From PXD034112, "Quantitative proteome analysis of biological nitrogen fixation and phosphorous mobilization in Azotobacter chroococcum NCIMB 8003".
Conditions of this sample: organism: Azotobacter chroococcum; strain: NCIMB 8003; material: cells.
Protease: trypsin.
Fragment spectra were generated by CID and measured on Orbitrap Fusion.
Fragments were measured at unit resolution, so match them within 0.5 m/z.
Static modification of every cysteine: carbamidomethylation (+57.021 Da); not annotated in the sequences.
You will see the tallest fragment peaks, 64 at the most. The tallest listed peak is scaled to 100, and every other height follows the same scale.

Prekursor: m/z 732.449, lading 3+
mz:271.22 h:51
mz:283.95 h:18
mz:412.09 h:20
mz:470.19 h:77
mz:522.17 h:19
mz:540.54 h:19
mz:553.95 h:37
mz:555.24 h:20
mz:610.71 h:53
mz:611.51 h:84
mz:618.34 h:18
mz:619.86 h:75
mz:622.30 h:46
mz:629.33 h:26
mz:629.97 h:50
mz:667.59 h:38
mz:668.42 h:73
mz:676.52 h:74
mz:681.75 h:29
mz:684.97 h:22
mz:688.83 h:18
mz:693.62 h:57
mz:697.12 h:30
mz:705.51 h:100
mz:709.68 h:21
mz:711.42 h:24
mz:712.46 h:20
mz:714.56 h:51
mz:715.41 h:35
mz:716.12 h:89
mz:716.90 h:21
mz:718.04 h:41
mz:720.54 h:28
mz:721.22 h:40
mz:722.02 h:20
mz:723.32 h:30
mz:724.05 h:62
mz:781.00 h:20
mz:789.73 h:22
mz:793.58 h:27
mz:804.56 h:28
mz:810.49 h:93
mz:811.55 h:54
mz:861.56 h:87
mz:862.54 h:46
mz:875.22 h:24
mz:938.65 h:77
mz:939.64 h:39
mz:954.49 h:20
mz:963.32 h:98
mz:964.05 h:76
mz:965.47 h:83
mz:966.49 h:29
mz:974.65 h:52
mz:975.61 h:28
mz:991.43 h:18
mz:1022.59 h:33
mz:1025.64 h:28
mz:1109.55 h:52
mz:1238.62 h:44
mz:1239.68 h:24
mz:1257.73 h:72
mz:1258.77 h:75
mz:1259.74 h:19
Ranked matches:
1. K[+14.0157]KPLETVKPADLGVSVASTLK: 30%
2. KK[+14.0157]PLETVKPADLGVSVASTLK: 30%
3. KKPLE[+14.0157]TVKPADLGVSVASTLK: 25%
Precursor neutral mass: 2194.325 Da
Peak assignments (top candidate):
mz:271.22 h:51 label:b2
mz:283.95 h:18 label:?
mz:412.09 h:20 label:?
mz:470.19 h:77 label:?
mz:522.17 h:19 label:?
mz:540.54 h:19 label:?
mz:553.95 h:37 label:b10++
mz:555.24 h:20 label:?
mz:610.71 h:53 label:?
mz:611.51 h:84 label:b11++
mz:618.34 h:18 label:y6
mz:619.86 h:75 label:?
mz:622.30 h:46 label:?
mz:629.33 h:26 label:y13++
mz:629.97 h:50 label:?
mz:667.59 h:38 label:?
mz:668.42 h:73 label:?
mz:676.52 h:74 label:?
mz:681.75 h:29 label:?
mz:684.97 h:22 label:?
mz:688.83 h:18 label:?
mz:693.62 h:57 label:y14++
mz:697.12 h:30 label:?
mz:705.51 h:100 label:y7
mz:709.68 h:21 label:?
mz:711.42 h:24 label:b6
mz:712.46 h:20 label:?
mz:714.56 h:51 label:?
mz:715.41 h:35 label:?
mz:716.12 h:89 label:?
mz:716.90 h:21 label:?
mz:718.04 h:41 label:?
mz:720.54 h:28 label:?
mz:721.22 h:40 label:?
mz:722.02 h:20 label:?
mz:723.32 h:30 label:?
mz:724.05 h:62 label:?
mz:781.00 h:20 label:?
mz:789.73 h:22 label:b15++
mz:793.58 h:27 label:y16++ or b7-NH3
mz:804.56 h:28 label:y8
mz:810.49 h:93 label:b7
mz:811.55 h:54 label:b7 13C
mz:861.56 h:87 label:y9
mz:862.54 h:46 label:y9 13C
mz:875.22 h:24 label:?
mz:938.65 h:77 label:b8
mz:939.64 h:39 label:b8 13C
mz:954.49 h:20 label:?
mz:963.32 h:98 label:y19++
mz:964.05 h:76 label:?
mz:965.47 h:83 label:?
mz:966.49 h:29 label:?
mz:974.65 h:52 label:y10
mz:975.61 h:28 label:y10 13C
mz:991.43 h:18 label:?
mz:1022.59 h:33 label:?
mz:1025.64 h:28 label:?
mz:1109.55 h:52 label:?
mz:1238.62 h:44 label:?
mz:1239.68 h:24 label:?
mz:1257.73 h:72 label:y13
mz:1258.77 h:75 label:?
mz:1259.74 h:19 label:?